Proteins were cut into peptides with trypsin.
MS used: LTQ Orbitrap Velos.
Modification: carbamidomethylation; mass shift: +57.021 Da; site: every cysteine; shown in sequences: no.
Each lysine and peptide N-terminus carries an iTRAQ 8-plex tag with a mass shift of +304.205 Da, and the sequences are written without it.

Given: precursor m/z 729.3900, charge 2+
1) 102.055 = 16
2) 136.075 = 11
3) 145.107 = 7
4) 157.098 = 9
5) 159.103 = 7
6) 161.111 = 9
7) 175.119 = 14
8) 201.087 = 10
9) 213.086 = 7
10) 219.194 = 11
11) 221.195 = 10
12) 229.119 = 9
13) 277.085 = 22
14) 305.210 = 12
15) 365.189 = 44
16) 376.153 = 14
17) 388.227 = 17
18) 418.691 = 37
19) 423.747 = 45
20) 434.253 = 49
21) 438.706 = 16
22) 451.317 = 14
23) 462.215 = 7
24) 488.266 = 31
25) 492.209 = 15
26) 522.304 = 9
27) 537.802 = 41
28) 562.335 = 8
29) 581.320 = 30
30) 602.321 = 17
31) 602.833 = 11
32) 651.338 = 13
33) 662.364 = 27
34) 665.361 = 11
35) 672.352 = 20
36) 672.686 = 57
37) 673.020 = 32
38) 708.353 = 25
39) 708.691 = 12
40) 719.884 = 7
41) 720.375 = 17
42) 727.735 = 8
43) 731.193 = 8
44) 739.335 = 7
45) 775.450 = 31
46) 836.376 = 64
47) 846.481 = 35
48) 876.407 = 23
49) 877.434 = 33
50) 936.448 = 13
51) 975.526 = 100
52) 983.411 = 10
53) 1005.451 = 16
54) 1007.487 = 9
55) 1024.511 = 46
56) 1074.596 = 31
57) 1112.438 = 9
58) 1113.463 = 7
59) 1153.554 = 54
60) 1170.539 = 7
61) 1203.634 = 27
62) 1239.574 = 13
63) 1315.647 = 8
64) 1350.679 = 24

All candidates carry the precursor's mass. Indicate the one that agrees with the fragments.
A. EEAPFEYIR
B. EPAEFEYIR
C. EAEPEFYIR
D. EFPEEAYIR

D, peptide EFPEEAYIR. Totals of matched b and y ions: 5 for A, 5 for B, 5 for C and 10 for D.

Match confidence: fairly high, 90%
Assignments:
immonium E	102.055
immonium Y	136.075
y1	175.119
tag ion	305.210
b1	434.253
y4	522.304
b2	581.320
y5	651.338
precursor-H2O++	720.375
y7	877.434
b5	936.448
b6	1007.487
y8	1024.511
b7	1170.539